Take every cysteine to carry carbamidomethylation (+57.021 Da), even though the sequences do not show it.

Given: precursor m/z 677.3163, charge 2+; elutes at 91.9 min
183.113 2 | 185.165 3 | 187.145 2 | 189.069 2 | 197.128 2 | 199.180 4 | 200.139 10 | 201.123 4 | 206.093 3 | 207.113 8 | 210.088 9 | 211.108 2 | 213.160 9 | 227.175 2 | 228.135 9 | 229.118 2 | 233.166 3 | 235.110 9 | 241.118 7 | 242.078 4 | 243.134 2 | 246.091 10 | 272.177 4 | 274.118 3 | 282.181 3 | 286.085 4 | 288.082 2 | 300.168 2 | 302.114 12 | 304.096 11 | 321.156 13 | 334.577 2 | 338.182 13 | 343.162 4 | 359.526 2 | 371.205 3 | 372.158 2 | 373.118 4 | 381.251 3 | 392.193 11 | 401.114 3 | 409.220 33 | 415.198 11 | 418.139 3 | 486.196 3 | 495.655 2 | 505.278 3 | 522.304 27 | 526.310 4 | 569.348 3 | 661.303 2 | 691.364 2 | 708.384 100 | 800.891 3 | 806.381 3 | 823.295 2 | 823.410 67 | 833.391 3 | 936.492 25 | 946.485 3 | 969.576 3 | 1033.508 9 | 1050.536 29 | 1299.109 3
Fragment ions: 189.069 int. GM; 200.139 int. NL-CO; 201.123 int. LD-CO; 207.113 int. AY-CO; 228.135 int. NL; 229.118 int. LD; 235.110 int. AY; 246.091 int. MN; 274.118 int. DW-CO; 286.085 b3-H2O; 302.114 int. DW; 304.096 b3; 321.156 y2-NH3; 338.182 y2; 343.162 int. NLD; 371.205 int. WLA; 392.193 y3-NH3; 401.114 b4-NH3; 409.220 y3; 415.198 int. LDW; 418.139 b4; 505.278 y4-NH3; 522.304 y4; 708.384 y5; 806.381 y6-NH3; 823.410 y6; 936.492 y7; 1033.508 y8-NH3; 1050.536 y8
Peptide matches: {"DGMNLDWLAYR": "99%"}
Error: -0.2 ppm
Bonds covered: 7 of 10
Measured neutral mass: 1352.618 Da
Cleavage: one end was not made by the enzyme
Residues the ladder does not order: D1-M3, Y10-R11

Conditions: Urea denaturation, TCEP reduction, chloroacetamide alkylation, LysC and trypsin digestion, C18 stage-tip desalting; nanoLC (C18, 120 min gradient) on Q Exactive, DDA, HCD. Sample details: organism: Escherichia coli prey with Bdellovibrio bacteriovorus predator; strain: B. bacteriovorus HD100 Δbd0875 on E. coli S17-1; material: empty bdelloplasts enriched by Percoll gradient; genotype: predator deletion of bd0875 (MIDAS adhesin). Proteolytic enzyme: trypsin. Instrument used: Q Exactive. Fragmentation used: HCD.